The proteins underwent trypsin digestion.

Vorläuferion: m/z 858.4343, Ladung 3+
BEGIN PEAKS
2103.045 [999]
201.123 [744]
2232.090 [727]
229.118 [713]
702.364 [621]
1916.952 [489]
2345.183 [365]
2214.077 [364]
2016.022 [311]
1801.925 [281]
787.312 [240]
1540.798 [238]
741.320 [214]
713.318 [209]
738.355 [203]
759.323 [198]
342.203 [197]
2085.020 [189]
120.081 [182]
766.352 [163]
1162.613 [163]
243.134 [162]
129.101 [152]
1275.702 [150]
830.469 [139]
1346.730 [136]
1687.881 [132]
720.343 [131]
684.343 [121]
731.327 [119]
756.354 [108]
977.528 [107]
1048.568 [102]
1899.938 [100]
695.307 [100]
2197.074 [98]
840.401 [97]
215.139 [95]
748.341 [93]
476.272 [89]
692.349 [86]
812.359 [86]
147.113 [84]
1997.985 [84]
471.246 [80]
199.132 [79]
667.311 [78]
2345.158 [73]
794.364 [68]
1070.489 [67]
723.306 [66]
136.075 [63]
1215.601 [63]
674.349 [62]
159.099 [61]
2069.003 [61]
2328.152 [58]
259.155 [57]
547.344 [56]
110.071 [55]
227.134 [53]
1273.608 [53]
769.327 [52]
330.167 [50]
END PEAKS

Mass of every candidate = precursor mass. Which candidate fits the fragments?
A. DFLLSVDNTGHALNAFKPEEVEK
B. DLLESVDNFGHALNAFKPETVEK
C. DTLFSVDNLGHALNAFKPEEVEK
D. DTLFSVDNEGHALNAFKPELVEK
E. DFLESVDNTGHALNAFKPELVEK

(B)

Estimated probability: 0.99
Marked peaks: 110.071 imm. H; 120.081 imm. F; 129.101 y1-H2O; 147.113 y1; 201.123 a2; 215.139 internal-LE-CO; 229.118 b2; 243.134 internal-LE; 330.167 internal-LES; 342.203 b3; 471.246 b4; 476.272 y4; 702.364 y6; 830.469 y7; 977.528 y8; 1048.568 y9; 1162.613 y10; 1275.702 y11; 1346.730 y12; 1687.881 y15; 1801.925 y16; 1899.938 y17-NH3; 1916.952 y17; 2016.022 y18; 2103.045 y19; 2214.077 y20-H2O; 2232.090 y20; 2328.152 y21-NH3; 2345.183 y21